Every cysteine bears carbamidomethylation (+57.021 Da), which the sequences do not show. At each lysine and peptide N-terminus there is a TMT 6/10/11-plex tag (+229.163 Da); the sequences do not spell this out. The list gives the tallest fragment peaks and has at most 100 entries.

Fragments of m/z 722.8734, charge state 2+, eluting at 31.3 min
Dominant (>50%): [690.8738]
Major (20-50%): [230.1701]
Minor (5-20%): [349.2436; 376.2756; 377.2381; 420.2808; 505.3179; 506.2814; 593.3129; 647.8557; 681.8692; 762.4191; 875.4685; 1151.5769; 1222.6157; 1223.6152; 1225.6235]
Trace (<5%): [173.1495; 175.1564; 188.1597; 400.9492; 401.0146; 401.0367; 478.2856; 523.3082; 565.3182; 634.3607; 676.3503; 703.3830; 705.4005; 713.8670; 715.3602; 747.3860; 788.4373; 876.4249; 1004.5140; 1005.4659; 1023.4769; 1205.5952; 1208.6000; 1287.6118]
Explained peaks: 230.17 = cleaved tag, 349.24 = a1, 376.28 = y1, 377.24 = b1, 478.29 = a2, 505.32 = y2, 506.28 = b2, 565.32 = a3, 593.31 = b3, 634.36 = y3, 676.35 = b4-CH4SO, 690.87 = precursor-CH4SO^2, 705.40 = y4, 713.87 = precursor-H2O^2, 747.39 = b5-CH4SO, 788.44 = y5-CH4SO, 875.47 = y6-CH4SO, 876.42 = b6-CH4SO, 1004.51 = y7-CH4SO, 1005.47 = b7-CH4SO
Peptide matches:
* FESM[+15.9949]AEEK: 0.99
Modifications: oxidation on M4 | Chemical formula: C57[13C]8H103N11[15N]2O21S | Error: +0.1 ppm | Matched intensity: 71% | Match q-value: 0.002 | Protein match: Hematopoietic lineage cell-specific protein (Hcls1, Q68FX4) | Precursor neutral mass: 1443.732 Da | Order not fixed by the main ion series: none

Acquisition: Taxon: Rattus norvegicus. Peptides were generated by digestion with trypsin. The fragmentation method was HCD, and the measurements were made on Q Exactive.